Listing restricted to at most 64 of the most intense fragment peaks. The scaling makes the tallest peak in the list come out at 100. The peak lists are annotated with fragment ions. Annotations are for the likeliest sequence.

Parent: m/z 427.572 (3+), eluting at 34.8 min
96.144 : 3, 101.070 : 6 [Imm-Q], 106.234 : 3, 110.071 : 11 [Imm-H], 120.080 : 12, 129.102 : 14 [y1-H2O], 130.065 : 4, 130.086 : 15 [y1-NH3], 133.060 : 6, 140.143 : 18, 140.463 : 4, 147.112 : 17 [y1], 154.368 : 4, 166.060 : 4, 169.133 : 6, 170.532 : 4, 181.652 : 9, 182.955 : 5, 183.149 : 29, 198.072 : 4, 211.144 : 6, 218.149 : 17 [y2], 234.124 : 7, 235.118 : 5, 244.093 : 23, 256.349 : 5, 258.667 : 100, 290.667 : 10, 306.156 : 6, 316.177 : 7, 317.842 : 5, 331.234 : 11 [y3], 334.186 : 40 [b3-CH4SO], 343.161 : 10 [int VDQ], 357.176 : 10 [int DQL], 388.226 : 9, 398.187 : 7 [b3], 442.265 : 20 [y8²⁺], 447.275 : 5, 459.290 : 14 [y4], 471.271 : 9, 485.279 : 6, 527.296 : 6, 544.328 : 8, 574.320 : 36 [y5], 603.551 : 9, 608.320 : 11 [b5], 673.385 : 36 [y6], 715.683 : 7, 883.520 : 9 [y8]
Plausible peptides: {"M[Oxidation]IHPIVDQLAK": "98%"}
PTMs: oxidation on M1
Elemental formula: C57H97N15O16S
Calculated monoisotopic mass: 1279.6958 Da
Intensity explained: 45%
Precursor neutral mass: 1279.694 Da
Stretches of unproven order: M1-H3, P4-I5

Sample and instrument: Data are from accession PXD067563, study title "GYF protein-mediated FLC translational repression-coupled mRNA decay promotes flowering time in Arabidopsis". The sample comes from Arabidopsis thaliana. GFP-Trap immunoprecipitation followed by mass spectrometry was used to identify proteins interacting with the GYF1 protein, which regulates FLC mRNA decay and translation and thereby flowering time in Arabidopsis. One-week-old gyf-1 seedlings complemented with pGYF1-GYF1-GFP were compared with wild-type seedlings lacking the GFP fusion, which served as a background control. Sample details: material: seedlings; time: 1 week old; genotype: wild type; treatment: GFP-Trap pull-down; extract: GFP-Trap immunoprecipitate, on-bead digest. The proteins underwent trypsin digestion. Spectra were acquired by HCD fragmentation; the instrument was Orbitrap Eclipse.